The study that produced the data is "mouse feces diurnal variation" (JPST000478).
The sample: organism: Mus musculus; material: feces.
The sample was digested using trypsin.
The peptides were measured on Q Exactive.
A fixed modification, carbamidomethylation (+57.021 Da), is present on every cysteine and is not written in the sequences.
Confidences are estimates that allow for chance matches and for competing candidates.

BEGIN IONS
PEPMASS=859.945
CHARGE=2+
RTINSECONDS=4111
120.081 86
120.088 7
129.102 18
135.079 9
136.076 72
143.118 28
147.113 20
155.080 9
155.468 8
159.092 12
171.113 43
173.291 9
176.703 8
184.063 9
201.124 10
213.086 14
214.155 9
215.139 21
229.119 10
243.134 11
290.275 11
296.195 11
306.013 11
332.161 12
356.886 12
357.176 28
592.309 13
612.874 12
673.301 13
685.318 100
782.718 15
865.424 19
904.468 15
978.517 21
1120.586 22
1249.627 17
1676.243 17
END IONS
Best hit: GLADLEAALCLCTAIK
ID confidence: 99%
Elemental formula: C73H127N19O24S2; Monoisotopic mass: 1717.8743 Da; Matched intensity: 31%; Observed mass: 1717.875 Da; Stretches of unproven order: G1-L2, A3-D4, C10-L11, C12-I15
Marked peaks: 147.11 is y1 | 592.31 is y5 | 865.42 is y7 | 978.52 is y8 | 1120.59 is y10 | 1249.63 is y11 | 171.11 is b2 | 357.18 is b4 | 129.10 is y1-H2O | 143.12 is a2 | 214.16 is a3